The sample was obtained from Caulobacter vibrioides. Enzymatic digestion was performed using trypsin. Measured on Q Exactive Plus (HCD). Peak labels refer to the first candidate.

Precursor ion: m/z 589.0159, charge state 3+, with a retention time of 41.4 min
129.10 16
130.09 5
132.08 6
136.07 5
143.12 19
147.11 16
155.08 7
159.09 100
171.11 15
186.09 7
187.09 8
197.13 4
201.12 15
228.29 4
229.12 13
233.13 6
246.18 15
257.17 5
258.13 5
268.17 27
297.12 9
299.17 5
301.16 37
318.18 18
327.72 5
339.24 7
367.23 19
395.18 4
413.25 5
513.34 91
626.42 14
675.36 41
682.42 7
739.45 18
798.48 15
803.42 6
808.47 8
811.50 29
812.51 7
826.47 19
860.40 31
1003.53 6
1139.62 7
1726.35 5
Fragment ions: 129.10 is y1-18, 130.09 is y1-17, 143.12 is a2, 147.11 is y1, 171.11 is b2, 246.18 is y2, 257.17 is y5^2+, 268.17 is int IPG, 299.17 is int GQI, 367.23 is int PGLV, 513.34 is y5, 626.42 is y6, 682.42 is b6, 739.45 is b7, 808.47 is b8-18, 811.50 is y8, 826.47 is b8, 1139.62 is b11
Candidate: VALRELGSQGQIPGLVK (confidence 99%)
Modified residues: none | Molecular formula: C78H137N23O23 | Monoisotopic mass: 1764.0258 Da | Precursor mass error: +0.1 ppm | Share of listed intensity explained: 47% | Bonds covered: 9 of 16 | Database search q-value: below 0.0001 | Measured neutral mass: 1764.026 Da